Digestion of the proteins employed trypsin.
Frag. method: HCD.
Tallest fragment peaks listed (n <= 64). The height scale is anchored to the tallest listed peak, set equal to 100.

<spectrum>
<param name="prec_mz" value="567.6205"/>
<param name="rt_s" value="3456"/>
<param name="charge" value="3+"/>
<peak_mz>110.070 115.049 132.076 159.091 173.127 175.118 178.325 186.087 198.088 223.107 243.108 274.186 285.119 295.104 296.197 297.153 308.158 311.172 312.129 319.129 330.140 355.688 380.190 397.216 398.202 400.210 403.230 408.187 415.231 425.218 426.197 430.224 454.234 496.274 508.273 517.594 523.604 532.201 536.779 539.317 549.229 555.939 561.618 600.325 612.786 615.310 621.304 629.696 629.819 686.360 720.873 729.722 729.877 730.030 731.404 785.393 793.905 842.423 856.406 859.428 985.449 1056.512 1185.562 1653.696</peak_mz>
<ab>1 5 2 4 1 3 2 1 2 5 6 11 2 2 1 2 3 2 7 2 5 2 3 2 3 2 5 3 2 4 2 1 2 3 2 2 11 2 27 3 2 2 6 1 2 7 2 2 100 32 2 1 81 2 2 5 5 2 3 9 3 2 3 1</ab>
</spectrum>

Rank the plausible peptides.
GGQSIWGRPFPDEVR
Confidence in the match: 0.99

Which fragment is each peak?
115.049  b2
159.091  immonium W
175.118  y1
186.087  internal GQ
243.108  b3
274.186  y2
308.158  y5^2
312.129  b4-18
330.140  b4
400.210  internal WGR
403.230  y3
425.218  b5-18
426.197  b5-17
508.273  y8^2
536.779  y9^2
561.618  precursor-18^3
615.310  y5
621.304  y10-17^2
629.819  y10^2
686.360  y11^2
720.873  y12-18^2
729.877  y12^2
785.393  y13-17^2
793.905  y13^2
842.423  b8
859.428  y7

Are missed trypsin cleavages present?
Count: 0.

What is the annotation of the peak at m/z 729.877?
The signal at m/z 729.877 is annotated y12^2: the last 12 residues (SIWGRPFPDEVR), charge 2+.